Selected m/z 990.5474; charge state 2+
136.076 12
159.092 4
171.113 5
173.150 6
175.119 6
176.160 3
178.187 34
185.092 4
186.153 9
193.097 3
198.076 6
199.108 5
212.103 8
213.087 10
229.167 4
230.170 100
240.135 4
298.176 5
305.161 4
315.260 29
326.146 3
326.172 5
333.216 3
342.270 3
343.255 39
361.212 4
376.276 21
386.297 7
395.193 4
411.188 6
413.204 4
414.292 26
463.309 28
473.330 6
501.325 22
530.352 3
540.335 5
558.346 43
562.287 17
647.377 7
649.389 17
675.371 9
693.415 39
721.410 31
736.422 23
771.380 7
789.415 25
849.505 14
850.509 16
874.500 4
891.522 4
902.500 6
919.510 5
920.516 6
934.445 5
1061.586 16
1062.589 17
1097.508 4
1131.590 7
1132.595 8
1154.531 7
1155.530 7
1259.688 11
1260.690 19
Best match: (+229.16)-IASGYPTPDISWSK(+229.16)
P(correct): 99%
Monoisotopic mass: 1979.0770 Da; Cleavages seen: 11 of 13; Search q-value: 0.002; Organism: Homo sapiens; Order taken from the database: P6-T7, P8-D9
Peak assignments:
376.276  y1
463.309  y2
649.389  y3
736.422  y4
849.505  y5
1061.586  y7
1259.688  y9
343.255  b1
414.292  b2
501.325  b3
558.346  b4
721.410  b5
919.510  b7
1131.590  b9
540.335  b4-H2O
315.260  a1
386.297  a2
473.330  a3
530.352  a4
693.415  a5
891.522  a7
171.113  int(PT-CO)
185.092  int(PD-CO)
199.108  int(PT)
213.087  int(PD)
326.172  int(PDI)
411.188  int(PTPD)
413.204  int(PDIS)
136.076  Y immonium
159.092  W immonium
230.170  whole tag
850.509  y5+i
1062.589  y7+i
1132.595  b9+i

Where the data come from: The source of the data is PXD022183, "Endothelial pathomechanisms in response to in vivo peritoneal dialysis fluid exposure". The sample was obtained from Homo sapiens. Digestion of the proteins employed trypsin. The measurements used Q Exactive as the mass spectrometer and HCD for fragmentation.